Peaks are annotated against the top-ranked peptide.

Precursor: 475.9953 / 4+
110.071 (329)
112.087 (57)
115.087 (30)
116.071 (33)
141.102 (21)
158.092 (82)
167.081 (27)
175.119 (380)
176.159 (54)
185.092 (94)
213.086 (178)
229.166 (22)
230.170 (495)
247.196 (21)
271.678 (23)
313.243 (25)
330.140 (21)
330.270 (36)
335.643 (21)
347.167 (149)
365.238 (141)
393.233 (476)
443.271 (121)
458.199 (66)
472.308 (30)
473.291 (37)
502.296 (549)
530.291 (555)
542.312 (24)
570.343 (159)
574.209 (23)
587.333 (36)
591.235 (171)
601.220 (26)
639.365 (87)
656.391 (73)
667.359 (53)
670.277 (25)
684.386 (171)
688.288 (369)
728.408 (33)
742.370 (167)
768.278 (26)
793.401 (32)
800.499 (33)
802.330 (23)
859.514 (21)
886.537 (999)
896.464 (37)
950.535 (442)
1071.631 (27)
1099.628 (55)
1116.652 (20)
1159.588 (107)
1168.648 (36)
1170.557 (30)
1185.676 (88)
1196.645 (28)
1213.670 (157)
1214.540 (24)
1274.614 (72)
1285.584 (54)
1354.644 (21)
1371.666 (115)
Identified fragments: 110.07 -> Imm-H; 112.09 -> Imm-R-17; 158.09 -> y1-17; 175.12 -> y1; 185.09 -> internal PD-28; 213.09 -> internal PD; 230.17 -> intact tag; 330.14 -> y3-17; 335.64 -> y6-18^2; 347.17 -> y3; 365.24 -> a1; 393.23 -> b1; 458.20 -> y4-18; 472.31 -> internal K(tmt)N; 473.29 -> internal DK(tmt); 502.30 -> a2; 530.29 -> b2; 570.34 -> internal PDK(tmt); 574.21 -> y5-17; 587.33 -> internal DK(tmt)N; 591.24 -> y5; 670.28 -> y6-18; 684.39 -> internal PDK(tmt)N; 688.29 -> y6; 742.37 -> b4; 802.33 -> y7; 896.46 -> internal PDK(tmt)NPD; 1071.63 -> a5; 1099.63 -> b5; 1159.59 -> y8; 1185.68 -> a6; 1196.65 -> b6-17; 1213.67 -> b6; 1274.61 -> y9; 1354.64 -> y10-17; 1371.67 -> y10
Putative peptide: (tmt)-YHPDK(tmt)NPDEGDR 0.99
PTMs: a TMT 6/10/11-plex tag on the N-terminus and a TMT 6/10/11-plex tag on K5
Monoisotopic mass: 1899.9481 Da
Intensity explained: 69%
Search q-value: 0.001
Protein match: DnaJ homolog subfamily A member 1 (NEMVEDRAFT_v1g241689, A7RZ26)
Protein positions: 33-44
Protein's organism: Nematostella vectensis
Order not shown by the fragments: D8-E9, G10-D11

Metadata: Species: Nematostella vectensis. Recorded for this sample: material: decellularized mesoglea (extracellular matrix). The digestion used trypsin. The instrument was Q Exactive.